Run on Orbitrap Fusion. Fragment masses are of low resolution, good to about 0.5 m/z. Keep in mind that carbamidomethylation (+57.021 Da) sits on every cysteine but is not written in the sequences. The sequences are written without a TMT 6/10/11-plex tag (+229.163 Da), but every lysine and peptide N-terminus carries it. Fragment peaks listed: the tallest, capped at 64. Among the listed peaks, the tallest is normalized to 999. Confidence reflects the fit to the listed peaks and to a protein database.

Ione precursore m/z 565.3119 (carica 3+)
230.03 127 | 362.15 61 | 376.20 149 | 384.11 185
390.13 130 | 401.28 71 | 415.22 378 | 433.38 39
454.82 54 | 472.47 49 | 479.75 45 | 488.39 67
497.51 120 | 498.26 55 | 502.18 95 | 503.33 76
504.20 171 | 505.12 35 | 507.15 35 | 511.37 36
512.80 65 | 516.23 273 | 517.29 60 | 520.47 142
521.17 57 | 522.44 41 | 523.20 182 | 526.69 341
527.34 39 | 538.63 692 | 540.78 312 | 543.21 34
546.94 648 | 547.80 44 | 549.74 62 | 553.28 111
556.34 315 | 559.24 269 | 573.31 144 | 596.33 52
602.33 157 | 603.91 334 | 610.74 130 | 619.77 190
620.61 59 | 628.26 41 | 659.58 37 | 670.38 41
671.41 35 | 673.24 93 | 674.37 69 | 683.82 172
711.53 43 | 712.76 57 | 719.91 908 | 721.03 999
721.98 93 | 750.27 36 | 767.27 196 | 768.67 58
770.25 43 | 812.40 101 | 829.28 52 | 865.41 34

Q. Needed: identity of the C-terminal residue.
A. K (lysine).

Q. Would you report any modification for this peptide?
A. Yes (phosphorylation on S8).

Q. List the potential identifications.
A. CLVARPPS(+79.97)QK
P(correct): 99%

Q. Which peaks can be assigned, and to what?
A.
  362.15 a1
  376.20 y1
  390.13 b1
  415.22 b5^2
  433.38 y5^2
  502.18 y6-18^2
  504.20 y2
  505.12 y2 M+1
  511.37 y6^2
  546.94 y7^2 or b8-98^2
  559.24 parent-18^3
  573.31 y3-98
  602.33 b3
  603.91 y9-98^2
  610.74 b9-98^2
  670.38 y4-98
  673.24 b4
  750.27 y4-18
  829.28 b5
  865.41 y5

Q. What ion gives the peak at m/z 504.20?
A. m/z 504.20: y2, the last 2 residues (QK), charge 1+.

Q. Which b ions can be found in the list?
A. b1, b3, b4 and b5.

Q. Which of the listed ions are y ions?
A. y1, y2, y5 and y6.